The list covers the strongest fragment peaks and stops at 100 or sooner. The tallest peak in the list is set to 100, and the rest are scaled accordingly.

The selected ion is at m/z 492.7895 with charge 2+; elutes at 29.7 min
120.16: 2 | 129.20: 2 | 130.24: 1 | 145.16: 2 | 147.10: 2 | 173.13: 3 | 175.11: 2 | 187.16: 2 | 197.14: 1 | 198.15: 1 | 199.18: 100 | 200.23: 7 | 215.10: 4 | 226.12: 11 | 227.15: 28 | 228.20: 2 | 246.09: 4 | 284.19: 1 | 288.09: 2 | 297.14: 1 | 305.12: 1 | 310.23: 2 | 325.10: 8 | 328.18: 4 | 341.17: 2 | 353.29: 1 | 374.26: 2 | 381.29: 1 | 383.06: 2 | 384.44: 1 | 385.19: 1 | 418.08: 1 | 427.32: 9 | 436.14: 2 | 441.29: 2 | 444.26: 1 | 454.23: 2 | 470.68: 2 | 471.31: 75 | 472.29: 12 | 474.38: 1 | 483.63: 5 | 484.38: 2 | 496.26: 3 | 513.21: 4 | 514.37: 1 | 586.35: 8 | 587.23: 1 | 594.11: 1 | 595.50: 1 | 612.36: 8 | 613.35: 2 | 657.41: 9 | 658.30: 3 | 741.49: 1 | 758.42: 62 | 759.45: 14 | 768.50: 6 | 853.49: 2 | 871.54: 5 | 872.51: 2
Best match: IITADPQVK
How sure: firm
Close rivals: none in contention
Modified residues: none
Elemental formula: C44H77N11O14
Calculated monoisotopic mass: 983.5651 Da
Precursor mass error: -0.7 ppm
Intensity explained: 77%
Bonds covered: 7 of 8
From protein: Succinate--CoA ligase [ADP-forming] subunit beta (sucC, A0A1S1P7B2)
Organism: Methylorubrum extorquens
Precursor neutral mass: 983.564 Da
Annotated peaks: 147.10 is y1, 199.18 is a2, 227.15 is b2, 246.09 is y2, 310.23 is b3-H2O, 328.18 is b3, 427.32 is y8-H2O^2+, 471.31 is y4, 472.29 is y4 13C, 496.26 is b5-H2O, 586.35 is y5, 587.23 is y5 13C, 657.41 is y6, 658.30 is y6 13C, 758.42 is y7, 759.45 is y7 13C, 853.49 is y8-H2O, 871.54 is y8, 872.51 is y8 13C

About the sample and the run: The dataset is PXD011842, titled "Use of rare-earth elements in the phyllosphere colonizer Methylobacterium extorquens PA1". Sample from Methylorubrum extorquens PA1. Sample details: strain: PA1; material: bacterial cells. Proteolysis was carried out with trypsin. Fragmentation: HCD; instrument: Orbitrap Fusion. Low-resolution MS/MS; allow 0.5 m/z on fragment masses.